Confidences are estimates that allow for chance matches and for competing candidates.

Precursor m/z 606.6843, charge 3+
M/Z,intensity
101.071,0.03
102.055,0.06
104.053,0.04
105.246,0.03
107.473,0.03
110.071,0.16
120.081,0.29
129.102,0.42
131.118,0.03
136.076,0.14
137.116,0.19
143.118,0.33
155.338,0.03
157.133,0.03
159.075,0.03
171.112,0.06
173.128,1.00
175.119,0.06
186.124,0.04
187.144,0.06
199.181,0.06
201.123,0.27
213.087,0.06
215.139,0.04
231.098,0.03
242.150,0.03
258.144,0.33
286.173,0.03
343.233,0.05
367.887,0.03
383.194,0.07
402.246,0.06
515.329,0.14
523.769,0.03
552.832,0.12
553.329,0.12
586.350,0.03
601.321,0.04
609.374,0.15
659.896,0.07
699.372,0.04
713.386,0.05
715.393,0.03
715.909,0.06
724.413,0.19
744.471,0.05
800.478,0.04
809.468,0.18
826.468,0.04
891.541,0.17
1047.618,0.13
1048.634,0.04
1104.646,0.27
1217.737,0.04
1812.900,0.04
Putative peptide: SLGIETLGGVFTKLINR
Chance of being right: 0.99
Elemental formula: C82H140N22O24; Error: -5.5 ppm; Backbone bonds with an ion: 12 of 16; Protein match: Stress-70 protein, mitochondrial (HSPA9, P38646); Location: 444-460; Organism: Homo sapiens
Peak identities:
| m/z | ion |
|---|---|
| 175.12 | y1 |
| 402.25 | y3 |
| 515.33 | y4 |
| 744.47 | y6 |
| 891.54 | y7 |
| 1047.62 | y9 |
| 1104.65 | y10 |
| 552.83 | y10(2+) |
| 1217.74 | y11 |
| 609.37 | y11(2+) |
| 659.90 | y12(2+) |
| 724.41 | y13(2+) |
| 809.47 | y15(2+) |
| 201.12 | b2 |
| 258.14 | b3 |
| 601.32 | b6 |
| 715.91 | y13-NH3(2+) |
| 173.13 | a2 |
| 143.12 | internal LG-CO |
| 171.11 | internal LG |
| 187.14 | internal TL-CO |
| 213.09 | internal ET-H2O |
| 215.14 | internal TL |
| 231.10 | internal ET |
| 343.23 | internal TKL |
| 102.06 | immonium E |
| 120.08 | immonium F |
| 553.33 | y10(2+) isotope |

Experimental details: Sample organism: Homo sapiens. Experimental condition: material: cell lysate; method: SILAC, Q Exactive; silac pair: MCF-10A vs MCF-7. Tandem mass spectra were obtained by HCD.